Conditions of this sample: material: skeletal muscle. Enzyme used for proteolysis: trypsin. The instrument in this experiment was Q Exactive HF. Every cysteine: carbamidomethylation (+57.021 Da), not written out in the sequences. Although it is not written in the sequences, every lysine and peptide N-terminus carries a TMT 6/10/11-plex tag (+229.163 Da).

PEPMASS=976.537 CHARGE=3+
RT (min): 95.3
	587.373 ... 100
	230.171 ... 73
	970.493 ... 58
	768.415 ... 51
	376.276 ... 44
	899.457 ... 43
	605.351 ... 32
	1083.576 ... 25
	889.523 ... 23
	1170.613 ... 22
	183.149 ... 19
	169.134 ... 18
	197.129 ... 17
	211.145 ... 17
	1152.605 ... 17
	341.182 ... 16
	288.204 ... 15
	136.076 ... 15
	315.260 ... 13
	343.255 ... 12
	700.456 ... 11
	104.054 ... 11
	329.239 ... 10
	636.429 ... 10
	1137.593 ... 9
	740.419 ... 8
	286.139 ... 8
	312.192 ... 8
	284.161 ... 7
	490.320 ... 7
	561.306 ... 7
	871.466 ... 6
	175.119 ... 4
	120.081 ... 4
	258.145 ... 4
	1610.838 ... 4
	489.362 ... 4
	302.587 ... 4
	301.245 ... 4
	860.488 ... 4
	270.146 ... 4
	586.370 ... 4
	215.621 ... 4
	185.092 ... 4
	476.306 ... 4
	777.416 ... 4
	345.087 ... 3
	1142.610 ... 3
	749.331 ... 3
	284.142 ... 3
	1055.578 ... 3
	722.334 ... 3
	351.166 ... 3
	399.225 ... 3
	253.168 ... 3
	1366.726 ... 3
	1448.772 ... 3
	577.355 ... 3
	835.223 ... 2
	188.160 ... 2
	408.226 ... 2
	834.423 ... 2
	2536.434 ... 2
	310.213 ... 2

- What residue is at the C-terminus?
  Lysine, written K.

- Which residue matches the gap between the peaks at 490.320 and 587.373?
  The interval measures 97.053 and matches proline (P), residue mass 97.053.

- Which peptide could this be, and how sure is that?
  {"VFEYMALSPVIPLTGGYCIPNK": "99%"}

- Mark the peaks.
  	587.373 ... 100 y3
	230.171 ... 73 whole tag
	970.493 ... 58 b6
	768.415 ... 51 b4
	376.276 ... 44 y1
	899.457 ... 43 b5
	605.351 ... 32 b3
	1083.576 ... 25 b7
	889.523 ... 23 unknown
	1170.613 ... 22 b8
	183.149 ... 19 internal-IP-CO
	169.134 ... 18 internal-PV-CO
	197.129 ... 17 internal-PV
	211.145 ... 17 internal-IP
	1152.605 ... 17 b8-H2O
	341.182 ... 16 unknown
	288.204 ... 15 unknown
	136.076 ... 15 immonium Y
	315.260 ... 13 unknown
	343.255 ... 12 unknown
	700.456 ... 11 y4
	104.054 ... 11 immonium M
	329.239 ... 10 b1
	636.429 ... 10 unknown
	1137.593 ... 9 y8
	740.419 ... 8 a4
	286.139 ... 8 unknown
	312.192 ... 8 internal-PLT
	284.161 ... 7 internal-SPV
	490.320 ... 7 y2
	561.306 ... 7 unknown
	871.466 ... 6 a5
	175.119 ... 4 unknown
	120.081 ... 4 immonium F
	258.145 ... 4 unknown
	1610.838 ... 4 unknown
	489.362 ... 4 unknown
	302.587 ... 4 unknown
	301.245 ... 4 a1
	860.488 ... 4 y5
	270.146 ... 4 unknown
	586.370 ... 4 unknown
	215.621 ... 4 unknown
	185.092 ... 4 internal-SP
	476.306 ... 4 b2
	777.416 ... 4 unknown
	345.087 ... 3 unknown
	1142.610 ... 3 a8
	749.331 ... 3 unknown
	284.142 ... 3 unknown
	1055.578 ... 3 a7
	722.334 ... 3 unknown
	351.166 ... 3 unknown
	399.225 ... 3 unknown
	253.168 ... 3 unknown
	1366.726 ... 3 b10
	1448.772 ... 3 y11
	577.355 ... 3 a3
	835.223 ... 2 unknown
	188.160 ... 2 unknown
	408.226 ... 2 unknown
	834.423 ... 2 unknown
	2536.434 ... 2 unknown
	310.213 ... 2 internal-PVI

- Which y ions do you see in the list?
  y1, y2, y3, y4, y5, y8 and y11.

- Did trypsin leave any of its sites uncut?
  No.

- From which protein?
  Mitochondrial potassium channel ATP-binding subunit (Abcb8, Q9CXJ4), residues 427 to 448.

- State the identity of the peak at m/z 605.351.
  m/z 605.351 corresponds to b3, i.e. the first 3 residues (VFE), charge 1+.